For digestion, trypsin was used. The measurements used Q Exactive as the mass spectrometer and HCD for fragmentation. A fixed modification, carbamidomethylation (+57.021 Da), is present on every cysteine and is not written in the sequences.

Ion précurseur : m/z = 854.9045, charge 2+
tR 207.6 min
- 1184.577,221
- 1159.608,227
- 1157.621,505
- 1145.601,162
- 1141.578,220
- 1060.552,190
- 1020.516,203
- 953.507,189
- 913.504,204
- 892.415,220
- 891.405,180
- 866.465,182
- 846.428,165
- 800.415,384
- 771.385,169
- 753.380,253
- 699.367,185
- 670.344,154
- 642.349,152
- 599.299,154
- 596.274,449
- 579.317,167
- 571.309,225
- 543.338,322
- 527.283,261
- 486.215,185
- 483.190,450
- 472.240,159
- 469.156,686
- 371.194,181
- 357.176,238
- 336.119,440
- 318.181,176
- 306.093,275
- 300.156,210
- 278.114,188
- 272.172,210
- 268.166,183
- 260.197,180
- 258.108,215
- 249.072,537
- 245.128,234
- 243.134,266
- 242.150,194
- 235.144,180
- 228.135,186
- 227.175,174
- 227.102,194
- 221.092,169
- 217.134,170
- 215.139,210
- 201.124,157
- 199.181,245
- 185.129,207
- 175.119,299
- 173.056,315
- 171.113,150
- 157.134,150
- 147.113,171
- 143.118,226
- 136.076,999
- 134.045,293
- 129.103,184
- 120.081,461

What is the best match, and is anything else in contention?
LGEDALATIQEVYGDD
Confidence: very strong
Other possibilities: n/a

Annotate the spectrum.
134.045 (y(1)), 136.076 (Imm-Y), 143.118 (a(2)), 171.113 (b(2)), 249.072 (y(2)), 300.156 (b(3)), 306.093 (y(3)), 336.119 (internal-YGD), 357.176 (internal-QEV), 371.194 (internal-IQE), 469.156 (y(4)), 472.240 (internal-TIQE), 486.215 (b(5)), 571.309 (a(6)), 599.299 (b(6)), 642.349 (a(7)), 670.344 (b(7)), 753.380 (b(8)-H2O), 771.385 (b(8)), 866.465 (b(9)-H2O), 1141.578 (b(11))

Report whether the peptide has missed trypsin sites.
Count: 0.